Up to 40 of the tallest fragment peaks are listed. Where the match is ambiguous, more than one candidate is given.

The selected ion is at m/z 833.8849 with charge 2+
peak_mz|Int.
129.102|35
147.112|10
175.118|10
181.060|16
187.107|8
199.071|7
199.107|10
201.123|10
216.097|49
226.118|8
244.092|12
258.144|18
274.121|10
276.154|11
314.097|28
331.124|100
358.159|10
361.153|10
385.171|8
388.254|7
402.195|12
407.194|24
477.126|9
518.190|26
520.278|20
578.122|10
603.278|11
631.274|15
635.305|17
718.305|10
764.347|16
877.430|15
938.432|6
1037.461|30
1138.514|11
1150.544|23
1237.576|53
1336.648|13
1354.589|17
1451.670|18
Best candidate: SQDVSLC[+57.0215]LEDIMEK - 99%
Mods: carbamidomethylation on C7 | Chemical formula: C68H115N17O27S2 | Monoisotopic mass: 1665.7590 Da | Precursor error: -2.2 ppm | Cleavages seen: 12 of 13 | Organism: Homo sapiens | Order not shown by the fragments: S1-Q2
Peaks accounted for: 129.102 y1-H2O | 147.112 y1 | 187.107 internal VS | 199.071 b2-NH3 | 201.123 internal SL | 216.097 b2 | 244.092 internal QD | 258.144 y2-H2O | 274.121 internal LC[+57.0215] | 276.154 y2 | 314.097 b3-NH3 | 331.124 b3 | 358.159 internal LED | 361.153 internal SLC[+57.0215] | 407.194 y3 | 518.190 internal C[+57.0215]LED | 520.278 y4 | 635.305 y5 | 764.347 y6 | 877.430 y7 | 1037.461 y8 | 1150.544 y9 | 1237.576 y10 | 1336.648 y11 | 1451.670 y12

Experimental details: Taxonomy: Homo sapiens. Sample conditions: clinical group: histologically normal; time: adult; material: spinal cord; extract: basic reversed-phase peptide fractionation; method: basic reversed-phase fractionation, LTQ Orbitrap Elite; fraction: 05. Protease for the digest: trypsin. Method used for fragmentation: HCD.